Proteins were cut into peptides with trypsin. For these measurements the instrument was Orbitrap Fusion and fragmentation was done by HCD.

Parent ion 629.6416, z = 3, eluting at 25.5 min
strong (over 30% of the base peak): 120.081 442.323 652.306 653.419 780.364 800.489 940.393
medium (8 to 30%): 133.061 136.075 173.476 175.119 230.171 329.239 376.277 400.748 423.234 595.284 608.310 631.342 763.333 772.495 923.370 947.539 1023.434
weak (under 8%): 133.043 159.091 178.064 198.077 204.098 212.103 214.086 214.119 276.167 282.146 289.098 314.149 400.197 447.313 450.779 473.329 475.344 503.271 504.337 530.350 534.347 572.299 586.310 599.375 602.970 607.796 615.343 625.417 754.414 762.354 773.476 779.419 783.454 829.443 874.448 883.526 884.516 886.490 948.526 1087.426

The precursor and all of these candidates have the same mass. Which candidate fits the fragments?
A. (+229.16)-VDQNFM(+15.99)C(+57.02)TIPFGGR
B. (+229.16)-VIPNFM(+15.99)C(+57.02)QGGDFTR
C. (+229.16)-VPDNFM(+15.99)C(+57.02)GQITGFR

(+229.16)-VIPNFM(+15.99)C(+57.02)QGGDFTR, choice B. How many b and y ions does each candidate match? 2 for A, 12 for B and 2 for C.

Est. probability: 0.99
Assignments: 120.081 imm. F, 133.043 imm. C(cam), 175.119 y1, 212.103 int(PN), 230.171 tag ion, 276.167 y2, 289.098 int(C(+57.02)Q), 329.239 b1, 423.234 y3, 442.323 b2, 595.284 y5, 608.310 prec-64(3+), 652.306 y6, 653.419 b4, 762.354 y7-18, 763.333 y7-17, 772.495 a5, 780.364 y7, 783.454 b5-17, 800.489 b5, 883.526 b6-64, 923.370 y8-17, 940.393 y8, 1023.434 y9-64, 1087.426 y9